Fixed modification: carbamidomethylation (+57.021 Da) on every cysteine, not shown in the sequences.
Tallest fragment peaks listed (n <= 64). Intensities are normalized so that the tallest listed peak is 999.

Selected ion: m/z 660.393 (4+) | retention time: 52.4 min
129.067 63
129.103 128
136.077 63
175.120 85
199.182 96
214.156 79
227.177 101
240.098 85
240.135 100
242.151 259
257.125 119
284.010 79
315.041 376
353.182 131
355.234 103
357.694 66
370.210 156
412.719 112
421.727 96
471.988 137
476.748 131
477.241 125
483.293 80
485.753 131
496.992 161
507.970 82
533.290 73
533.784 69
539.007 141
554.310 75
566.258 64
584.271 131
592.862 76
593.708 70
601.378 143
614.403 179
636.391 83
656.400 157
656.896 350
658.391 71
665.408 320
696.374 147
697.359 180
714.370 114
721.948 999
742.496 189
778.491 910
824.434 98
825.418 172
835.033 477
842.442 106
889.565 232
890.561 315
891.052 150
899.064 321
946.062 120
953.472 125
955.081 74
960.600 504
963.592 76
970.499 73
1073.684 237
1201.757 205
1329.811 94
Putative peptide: QKQSELQQLILQQIAFKNLVLR
Probability correct: 0.99
Modified residues: none | Elemental formula: C119H204N34O33 | Calculated monoisotopic mass: 2637.5330 Da | Taxon: Homo sapiens | Measured neutral mass: 2637.543 Da | Residues whose order the peaks leave open: Q1-L6, N18-L21
Fragment ions: y1 175.120 | internal LI-CO 199.182 | internal LQ-CO 214.156 | internal LI 227.177 | b2-NH3 240.135 | internal LQ 242.151 | internal QQ 257.125 | internal QLI 355.234 | b6²⁺ 357.694 | internal LQQ 370.210 | b7-H2O²⁺ 412.719 | b7²⁺ 421.727 | b8-H2O²⁺ 476.748 | b8-NH3²⁺ 477.241 | internal LQQL 483.293 | b8²⁺ 485.753 | b9-H2O²⁺ 533.290 | b9-NH3²⁺ 533.784 | b5-NH3 584.271 | y10-NH3²⁺ 592.862 | y10²⁺ 601.378 | y5 614.403 | y11-NH3²⁺ 656.896 | y11²⁺ 665.408 | b6-H2O 696.374 | b6-NH3 697.359 | y12²⁺ 721.948 | y6 742.496 | y13²⁺ 778.491 | b7-H2O 824.434 | b7-NH3 825.418 | y14²⁺ 835.033 | b7 842.442 | y7 889.565 | y15²⁺ 899.064 | b8-NH3 953.472 | y8 960.600 | b8 970.499 | y9 1073.684 | y10 1201.757 | y11 1329.811

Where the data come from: The sample originates from Homo sapiens. Digest: trypsin. The spectra were recorded with HCD fragmentation.